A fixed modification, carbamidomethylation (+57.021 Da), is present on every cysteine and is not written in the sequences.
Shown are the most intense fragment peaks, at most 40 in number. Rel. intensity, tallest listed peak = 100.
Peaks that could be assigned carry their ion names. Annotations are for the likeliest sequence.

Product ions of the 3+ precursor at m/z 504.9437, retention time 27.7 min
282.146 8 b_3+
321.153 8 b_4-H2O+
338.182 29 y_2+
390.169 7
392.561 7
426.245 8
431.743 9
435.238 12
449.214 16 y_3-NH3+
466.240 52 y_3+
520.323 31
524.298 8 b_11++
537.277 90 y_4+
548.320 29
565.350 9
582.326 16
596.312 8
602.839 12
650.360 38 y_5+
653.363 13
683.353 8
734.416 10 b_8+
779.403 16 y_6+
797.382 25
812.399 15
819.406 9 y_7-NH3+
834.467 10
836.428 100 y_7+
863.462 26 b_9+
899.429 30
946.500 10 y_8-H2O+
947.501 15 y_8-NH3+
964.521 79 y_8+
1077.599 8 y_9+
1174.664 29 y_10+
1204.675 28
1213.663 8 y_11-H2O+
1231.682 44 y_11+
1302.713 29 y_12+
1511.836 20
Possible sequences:
* [Gln->pyro-Glu]-QVAGPIKGELAQYR 99%
Modified residues: cyclisation to pyroglutamate on the N-terminus; Elemental formula: C68H109N19O20; Calculated mass: 1511.8096 Da; Share of listed intensity explained: 68%; Bonds covered: 11 of 13; Protein match: ATP synthase subunit alpha (atpA, B8H5I2); Residues: 386-399; Observed mass: 1511.809 Da; Residues whose order the peaks leave open: Q1-V2, Y13-R14

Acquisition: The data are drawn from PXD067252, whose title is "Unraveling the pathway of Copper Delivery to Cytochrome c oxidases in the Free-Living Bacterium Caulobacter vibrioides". Taxonomy: Caulobacter vibrioides NA1000. Recorded for this sample: strain: NA1000; material: whole cells. The protein sample was treated with trypsin for digestion. Data acquired on timsTOF Pro.